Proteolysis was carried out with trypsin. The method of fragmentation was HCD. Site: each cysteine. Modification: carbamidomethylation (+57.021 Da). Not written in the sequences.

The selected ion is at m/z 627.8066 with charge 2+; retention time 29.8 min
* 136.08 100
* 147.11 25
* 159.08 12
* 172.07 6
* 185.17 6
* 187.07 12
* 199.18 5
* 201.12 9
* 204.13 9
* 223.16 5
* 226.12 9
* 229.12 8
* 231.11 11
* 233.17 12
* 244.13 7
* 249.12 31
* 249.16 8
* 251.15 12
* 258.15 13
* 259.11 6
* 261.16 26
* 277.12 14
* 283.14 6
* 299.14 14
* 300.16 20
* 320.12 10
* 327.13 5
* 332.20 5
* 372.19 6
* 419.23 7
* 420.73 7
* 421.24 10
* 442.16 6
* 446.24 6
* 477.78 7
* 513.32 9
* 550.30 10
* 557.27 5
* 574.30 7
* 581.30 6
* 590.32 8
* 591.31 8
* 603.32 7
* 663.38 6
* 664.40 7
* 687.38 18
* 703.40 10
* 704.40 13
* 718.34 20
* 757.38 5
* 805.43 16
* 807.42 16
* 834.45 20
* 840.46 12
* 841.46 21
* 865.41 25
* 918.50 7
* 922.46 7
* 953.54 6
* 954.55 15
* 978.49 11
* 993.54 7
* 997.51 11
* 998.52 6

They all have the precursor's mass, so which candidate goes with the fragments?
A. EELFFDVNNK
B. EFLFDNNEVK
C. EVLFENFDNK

B - EFLFDNNEVK. Matched ions (b and y): 2 for A, 6 for B and 3 for C.

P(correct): 0.99
Matched peaks: 249.12 a2, 147.11 y1, 865.41 y7, 718.34 y6, 277.12 b2, 978.49 y8, 603.32 y5, 259.11 b2-H2O, 372.19 b3-H2O